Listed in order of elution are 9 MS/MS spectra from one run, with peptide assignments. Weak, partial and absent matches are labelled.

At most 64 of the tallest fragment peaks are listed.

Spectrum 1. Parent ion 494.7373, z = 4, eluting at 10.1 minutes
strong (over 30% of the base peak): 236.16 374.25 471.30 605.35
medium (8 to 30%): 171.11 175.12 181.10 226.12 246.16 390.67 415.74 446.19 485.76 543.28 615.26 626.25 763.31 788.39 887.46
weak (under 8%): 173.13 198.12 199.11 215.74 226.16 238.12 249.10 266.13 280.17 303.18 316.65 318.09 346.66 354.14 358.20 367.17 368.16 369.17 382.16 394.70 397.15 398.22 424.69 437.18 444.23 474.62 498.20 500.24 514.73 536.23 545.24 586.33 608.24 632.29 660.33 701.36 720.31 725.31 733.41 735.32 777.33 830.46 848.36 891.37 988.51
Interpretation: (+43.01)-SEHTQHQPTVSDDPKAR, 85%; else none of these, 15%
Calculated monoisotopic mass: 1974.9144 Da | Matched intensity: 71%
Fragment annotation: 236.16 is y4(2+), 374.25 is y3, 471.30 is y4, 226.12 is internal QP, 246.16 is y2, 788.39 is y7, 181.10 is internal PT-18, 446.19 is b7(2+), 887.46 is y8, 763.31 is b6, 175.12 is y1, 543.28 is y10(2+), 171.11 is internal PT-28, 615.26 is internal PTVSDD, 626.25 is b5, 199.11 is internal PT, 988.51 is y9, 382.16 is b6(2+), 536.23 is b9-18(2+), 891.37 is b7, 397.15 is b3, 586.33 is y5, 266.13 is internal QH, 498.20 is b4, 608.24 is b5-18, 394.70 is y7(2+), 198.12 is internal QP-28, 444.23 is y8(2+), 735.32 is a6, 545.24 is b9(2+), 701.36 is y6, 226.16 is internal PK, 367.17 is internal HTQ, 318.09 is internal SDD, 437.18 is b7-18(2+), 500.24 is internal PTVSD

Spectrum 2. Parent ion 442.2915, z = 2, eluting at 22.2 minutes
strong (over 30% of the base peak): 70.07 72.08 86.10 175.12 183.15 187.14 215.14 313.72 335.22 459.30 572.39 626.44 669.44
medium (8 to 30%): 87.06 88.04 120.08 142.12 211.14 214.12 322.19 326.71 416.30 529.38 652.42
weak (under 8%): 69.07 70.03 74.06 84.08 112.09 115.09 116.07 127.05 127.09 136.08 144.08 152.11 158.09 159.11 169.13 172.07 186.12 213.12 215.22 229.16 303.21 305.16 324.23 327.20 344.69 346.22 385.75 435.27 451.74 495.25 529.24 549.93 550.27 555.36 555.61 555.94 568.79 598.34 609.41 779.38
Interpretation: ITPILK(+43.01)R, 90%
Calculated monoisotopic mass: 882.5651 Da | Matched intensity: 62%
Fragment annotation: 86.10 is imm(L/I), 335.22 is y5(2+), 70.07 is imm(P), 187.14 is a2, 183.15 is internal PI-28, 459.30 is y3, 669.44 is y5, 175.12 is y1, 215.14 is b2, 572.39 is y4, 326.71 is y5-17(2+), 211.14 is internal PI, 652.42 is y5-17, 346.22 is y2, 74.06 is imm(T), 555.36 is y4-17, 112.09 is imm(R-17), 385.75 is y6(2+), 158.09 is y1-17, 324.23 is internal PIL

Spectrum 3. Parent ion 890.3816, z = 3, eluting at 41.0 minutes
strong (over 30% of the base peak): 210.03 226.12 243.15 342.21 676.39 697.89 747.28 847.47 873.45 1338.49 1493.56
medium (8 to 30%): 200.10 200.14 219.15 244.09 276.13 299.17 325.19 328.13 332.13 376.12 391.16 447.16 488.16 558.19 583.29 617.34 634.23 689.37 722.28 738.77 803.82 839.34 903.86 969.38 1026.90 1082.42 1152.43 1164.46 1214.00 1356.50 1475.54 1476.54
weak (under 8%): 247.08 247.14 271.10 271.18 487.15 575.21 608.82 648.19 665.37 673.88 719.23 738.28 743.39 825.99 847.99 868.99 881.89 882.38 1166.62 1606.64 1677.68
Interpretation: AK(+43.01)VFQDMEAIPEDRYNAC(+57.02)C(+57.02)GDH, 85%; else none of these, 15%
Calculated monoisotopic mass: 2668.1105 Da | Matched intensity: 62%
Fragment annotation: 1493.56 is y12, 747.28 is y12(2+), 243.15 is b2, 226.12 is b2-17, 342.21 is b3, 1026.90 is y17(2+), 1164.46 is y19(2+), 325.19 is b3-17, 447.16 is internal DMEA, 969.38 is y16(2+), 1082.42 is y18-17(2+), 391.16 is internal FQD, 839.34 is y14(2+), 803.82 is y13(2+), 1476.54 is y12-17, 488.16 is y4, 332.13 is internal MEA, 276.13 is internal FQ, 328.13 is y3, 376.12 is internal DME, 1152.43 is y9, 903.86 is y15(2+), 1214.00 is y20(2+), 738.77 is y12-17(2+), 219.15 is internal VF-28, 1475.54 is y12-18, 244.09 is internal QD, 634.23 is y10(2+), 1606.64 is y13, 648.19 is y5, 738.28 is y12-18(2+), 1677.68 is y14, 271.10 is y2, 719.23 is y6, 247.14 is internal VF, 247.08 is internal DM, 271.18 is internal K(+43.01)V

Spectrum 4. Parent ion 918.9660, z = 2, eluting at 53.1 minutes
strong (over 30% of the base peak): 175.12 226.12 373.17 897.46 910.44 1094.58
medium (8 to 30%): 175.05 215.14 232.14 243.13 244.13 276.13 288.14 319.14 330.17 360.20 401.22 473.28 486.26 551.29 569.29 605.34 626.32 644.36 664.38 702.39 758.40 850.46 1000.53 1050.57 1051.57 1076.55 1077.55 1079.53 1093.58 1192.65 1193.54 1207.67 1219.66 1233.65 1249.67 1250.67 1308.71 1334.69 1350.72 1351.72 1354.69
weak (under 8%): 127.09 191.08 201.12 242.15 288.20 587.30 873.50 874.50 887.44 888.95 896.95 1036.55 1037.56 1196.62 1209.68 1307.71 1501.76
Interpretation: (+43.01)-FQFGTGRLENPMQIR, 90%
Calculated monoisotopic mass: 1835.9101 Da | Matched intensity: 20%
Fragment annotation: 910.44 is prec-17(2+), 175.12 is y1, 758.40 is y6, 319.14 is b2, 644.36 is y5, 1354.69 is y12-17, 1000.53 is y8, 1079.53 is b9, 1501.76 is y13-17, 288.20 is y2, 1196.62 is y10-17, 191.08 is b1, 887.44 is y7

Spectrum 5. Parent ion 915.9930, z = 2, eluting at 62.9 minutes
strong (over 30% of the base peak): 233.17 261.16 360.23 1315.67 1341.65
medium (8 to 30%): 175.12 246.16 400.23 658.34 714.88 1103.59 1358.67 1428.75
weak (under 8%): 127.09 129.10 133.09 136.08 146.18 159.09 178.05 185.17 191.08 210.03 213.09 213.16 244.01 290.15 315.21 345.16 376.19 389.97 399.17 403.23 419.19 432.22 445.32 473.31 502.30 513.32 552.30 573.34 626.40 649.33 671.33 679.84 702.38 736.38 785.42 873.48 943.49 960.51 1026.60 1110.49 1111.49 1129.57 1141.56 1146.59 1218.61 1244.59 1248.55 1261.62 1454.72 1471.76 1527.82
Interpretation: FIVLPDWSK(+43.01)EAVLDR, 90%
Calculated monoisotopic mass: 1829.9676 Da | Matched intensity: 61%
Fragment annotation: 261.16 is b2, 360.23 is b3, 233.17 is a2, 1341.65 is y11-17, 1358.67 is y11, 175.12 is y1, 714.88 is b12(2+), 1428.75 is b12, 573.34 is y5, 679.84 is y11(2+), 1146.59 is y9, 1129.57 is y9-17, 702.38 is y6, 213.16 is internal IV, 185.17 is internal IV-28, 403.23 is y3, 213.09 is internal PD, 671.33 is y11-17(2+), 1454.72 is y12-17, 943.49 is y8-17, 960.51 is y8, 502.30 is y4, 159.09 is imm(W), 1471.76 is y12, 873.48 is y7, 399.17 is internal PDW, 1261.62 is y10, 1244.59 is y10-17, 736.38 is y12(2+), 473.31 is b4, 445.32 is a4, 290.15 is y2

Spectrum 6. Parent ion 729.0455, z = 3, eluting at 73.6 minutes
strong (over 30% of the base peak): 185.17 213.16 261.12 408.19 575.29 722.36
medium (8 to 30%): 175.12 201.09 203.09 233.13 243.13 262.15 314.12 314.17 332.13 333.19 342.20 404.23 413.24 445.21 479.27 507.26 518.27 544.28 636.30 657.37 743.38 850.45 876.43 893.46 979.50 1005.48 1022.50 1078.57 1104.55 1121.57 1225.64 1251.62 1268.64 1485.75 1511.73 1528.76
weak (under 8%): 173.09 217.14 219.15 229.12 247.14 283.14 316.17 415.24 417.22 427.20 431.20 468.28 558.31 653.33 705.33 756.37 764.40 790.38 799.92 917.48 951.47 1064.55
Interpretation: VLEAMLPYFVEK(+43.01)FGNAASR, 90%
Calculated monoisotopic mass: 2184.1038 Da | Matched intensity: 83%
Fragment annotation: 722.36 is y7, 575.29 is y6, 185.17 is a2, 213.16 is b2, 408.19 is internal PYF, 261.12 is internal PY, 233.13 is internal PY-28, 1005.48 is y9-17, 1022.50 is y9, 332.13 is internal EAM, 893.46 is y8, 201.09 is internal EA, 876.43 is y8-17, 404.23 is y4, 544.28 is b5, 657.37 is b6, 518.27 is y5, 314.17 is internal LEA, 507.26 is internal PYFV, 333.19 is y3, 342.20 is b3, 636.30 is internal PYFVE, 413.24 is b4, 445.21 is internal LEAM, 1121.57 is y10, 262.15 is y2, 1104.55 is y10-17, 1528.76 is y13, 1511.73 is y13-17, 175.12 is y1, 314.12 is internal EAM-18, 243.13 is internal LE, 1251.62 is y11-17, 203.09 is internal AM, 1268.64 is y11, 705.33 is y7-17, 917.48 is b8, 219.15 is internal FV-28, 316.17 is internal AML, 229.12 is internal VE, 1064.55 is b9, 247.14 is internal FV, 173.09 is internal EA-28, 756.37 is y13-17(2+)

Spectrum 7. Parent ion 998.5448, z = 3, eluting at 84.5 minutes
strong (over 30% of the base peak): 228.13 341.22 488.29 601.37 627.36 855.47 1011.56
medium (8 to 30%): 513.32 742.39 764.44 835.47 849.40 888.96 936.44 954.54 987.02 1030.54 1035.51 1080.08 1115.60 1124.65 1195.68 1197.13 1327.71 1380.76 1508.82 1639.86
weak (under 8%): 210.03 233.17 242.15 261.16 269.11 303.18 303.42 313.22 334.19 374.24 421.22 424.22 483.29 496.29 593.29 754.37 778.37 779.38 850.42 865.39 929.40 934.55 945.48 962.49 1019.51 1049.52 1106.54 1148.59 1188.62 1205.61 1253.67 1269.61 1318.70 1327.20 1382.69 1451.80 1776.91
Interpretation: (+43.01)-AILFLYAVSPVHMGAGQAIGVIDNPIQR, 90%
Calculated monoisotopic mass: 2992.5957 Da | Matched intensity: 87%
Fragment annotation: 341.22 is b3, 488.29 is b4, 1011.56 is y9, 627.36 is y5, 228.13 is b2, 601.37 is b5, 855.47 is y7, 764.44 is b6, 1124.65 is y10, 742.39 is y6, 1508.82 is y15, 1030.54 is y20(2+), 513.32 is y4, 1197.13 is y23(2+), 888.96 is y17(2+), 835.47 is b7, 987.02 is y19(2+), 1639.86 is y16, 1195.68 is y11, 1115.60 is y22(2+), 954.54 is y8, 1380.76 is y13, 1327.71 is y25(2+) iso1, 1080.08 is y21(2+), 1253.67 is y24(2+), 313.22 is a3, 261.16 is internal LF, 303.18 is y2, 242.15 is internal IQ, 1327.20 is y25(2+), 1776.91 is y17, 934.55 is b8, 374.24 is internal ILF, 421.22 is internal SPVH, 1451.80 is y14, 496.29 is y4-17, 1188.62 is y23-17(2+), 593.29 is internal PVHMGA, 1318.70 is y25-17(2+), 424.22 is internal FLY, 269.11 is internal HM, 334.19 is internal PVH, 233.17 is internal LF-28

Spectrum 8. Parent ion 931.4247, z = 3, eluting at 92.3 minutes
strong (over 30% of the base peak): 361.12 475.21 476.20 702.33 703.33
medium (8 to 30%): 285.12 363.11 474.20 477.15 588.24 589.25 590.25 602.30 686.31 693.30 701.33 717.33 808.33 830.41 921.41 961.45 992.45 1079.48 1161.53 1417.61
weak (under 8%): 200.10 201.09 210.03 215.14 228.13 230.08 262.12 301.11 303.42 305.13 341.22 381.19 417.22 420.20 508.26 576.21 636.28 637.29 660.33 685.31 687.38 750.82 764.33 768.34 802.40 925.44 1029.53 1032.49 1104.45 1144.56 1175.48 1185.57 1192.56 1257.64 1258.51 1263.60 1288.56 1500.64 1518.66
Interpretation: C(+39.99)GEFVEDGRAALETLEAMLDGQGGQR, 70%; else none of these, 30%
Fragment annotation: 602.30 is y6, 830.41 is y8, 717.33 is y7, 961.45 is y9, 588.24 is b11(2+), 477.15 is b4, 1417.61 is b13, 1161.53 is y11, 1032.49 is y10, 417.22 is y4, 1288.56 is b12, 301.11 is internal DGQ, 1518.66 is b14, 1175.48 is b11, 636.28 is b12-17(2+), 1500.64 is b14-18, 576.21 is b5, 750.82 is b14-18(2+), 1104.45 is b10

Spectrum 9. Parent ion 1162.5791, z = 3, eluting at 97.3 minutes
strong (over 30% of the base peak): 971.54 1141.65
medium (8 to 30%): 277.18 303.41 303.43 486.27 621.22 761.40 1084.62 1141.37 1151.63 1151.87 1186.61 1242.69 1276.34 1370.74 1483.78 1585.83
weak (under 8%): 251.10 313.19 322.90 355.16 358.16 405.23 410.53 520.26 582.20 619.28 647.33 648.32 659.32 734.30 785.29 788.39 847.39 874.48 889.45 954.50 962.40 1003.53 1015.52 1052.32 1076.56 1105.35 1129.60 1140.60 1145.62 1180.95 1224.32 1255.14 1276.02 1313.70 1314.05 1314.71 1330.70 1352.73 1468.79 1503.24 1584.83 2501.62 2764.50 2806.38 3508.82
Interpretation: SYTDDGLLDYDVVTTLEDVQTGLPLLQDVMR selected as M+1, 90%
Calculated monoisotopic mass: 3483.6967 Da | Matched intensity: 51%
Fragment annotation: 971.54 is y8, 1141.65 is y10, 1242.69 is y11, 1084.62 is y9, 1370.74 is y12, 761.40 is y6, 486.27 is y8(2+), 621.22 is b6-18, 1585.83 is y14 iso1, 1584.83 is y14, 734.30 is b7-18, 648.32 is y5, 582.20 is b5, 520.26 is y4, 405.23 is y3, 874.48 is y7, 847.39 is b8-18, 358.16 is internal LED, 1352.73 is y12-18, 954.50 is y8-17, 962.40 is b9-18, 251.10 is b2

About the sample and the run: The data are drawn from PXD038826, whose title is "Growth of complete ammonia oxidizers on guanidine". Sample: Candidatus Nitrospira inopinata. Digestion: trypsin. Spectra from Q Exactive HF, fragmentation method HCD.